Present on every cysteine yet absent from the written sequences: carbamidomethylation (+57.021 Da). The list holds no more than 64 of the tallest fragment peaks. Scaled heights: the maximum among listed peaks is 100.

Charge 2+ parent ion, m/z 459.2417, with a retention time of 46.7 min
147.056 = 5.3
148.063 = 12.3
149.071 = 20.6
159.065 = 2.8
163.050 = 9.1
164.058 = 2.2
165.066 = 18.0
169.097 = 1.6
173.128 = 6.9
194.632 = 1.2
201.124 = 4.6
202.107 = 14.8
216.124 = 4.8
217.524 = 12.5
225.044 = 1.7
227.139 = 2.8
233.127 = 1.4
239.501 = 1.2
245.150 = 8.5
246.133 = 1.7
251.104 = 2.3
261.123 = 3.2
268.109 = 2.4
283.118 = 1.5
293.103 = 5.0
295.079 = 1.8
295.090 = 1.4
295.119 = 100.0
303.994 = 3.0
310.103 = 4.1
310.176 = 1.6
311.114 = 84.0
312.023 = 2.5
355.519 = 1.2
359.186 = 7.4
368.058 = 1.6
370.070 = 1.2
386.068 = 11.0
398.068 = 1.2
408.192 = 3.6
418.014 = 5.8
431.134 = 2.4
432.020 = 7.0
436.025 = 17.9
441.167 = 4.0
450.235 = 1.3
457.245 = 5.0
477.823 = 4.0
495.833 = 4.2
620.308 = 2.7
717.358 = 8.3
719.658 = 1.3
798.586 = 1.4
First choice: VTPYFYK - 90%
Mods: none
Calculated monoisotopic mass: 916.4695 Da
Explained intensity: 9%
Bonds covered: 4 of 6
Residues the ladder does not order: V1-T2, Y6-K7
Labelled peaks:
147.056 = 5.3 = n/a
148.063 = 12.3 = n/a
149.071 = 20.6 = n/a
159.065 = 2.8 = n/a
163.050 = 9.1 = n/a
164.058 = 2.2 = n/a
165.066 = 18.0 = n/a
169.097 = 1.6 = n/a
173.128 = 6.9 = a2
194.632 = 1.2 = n/a
201.124 = 4.6 = b2
202.107 = 14.8 = n/a
216.124 = 4.8 = n/a
217.524 = 12.5 = n/a
225.044 = 1.7 = n/a
227.139 = 2.8 = n/a
233.127 = 1.4 = n/a
239.501 = 1.2 = n/a
245.150 = 8.5 = n/a
246.133 = 1.7 = n/a
251.104 = 2.3 = n/a
261.123 = 3.2 = n/a
268.109 = 2.4 = n/a
283.118 = 1.5 = n/a
293.103 = 5.0 = n/a
295.079 = 1.8 = n/a
295.090 = 1.4 = n/a
295.119 = 100.0 = n/a
303.994 = 3.0 = n/a
310.103 = 4.1 = n/a
310.176 = 1.6 = y2
311.114 = 84.0 = n/a
312.023 = 2.5 = n/a
355.519 = 1.2 = n/a
359.186 = 7.4 = y5^2
368.058 = 1.6 = n/a
370.070 = 1.2 = n/a
386.068 = 11.0 = n/a
398.068 = 1.2 = n/a
408.192 = 3.6 = n/a
418.014 = 5.8 = n/a
431.134 = 2.4 = n/a
432.020 = 7.0 = n/a
436.025 = 17.9 = n/a
441.167 = 4.0 = n/a
450.235 = 1.3 = precursor-18^2
457.245 = 5.0 = y3
477.823 = 4.0 = n/a
495.833 = 4.2 = n/a
620.308 = 2.7 = y4
717.358 = 8.3 = y5
719.658 = 1.3 = n/a
798.586 = 1.4 = n/a

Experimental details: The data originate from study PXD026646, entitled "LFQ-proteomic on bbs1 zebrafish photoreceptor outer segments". Sample: Danio rerio. Conditions of this sample: material: photoreceptor outer segments (retina); genotype: wild type sibling; time: adult, 5 months; extract: sucrose gradient enriched outer segments. Protease for the digest: trypsin. Setup: Q Exactive HF, HCD.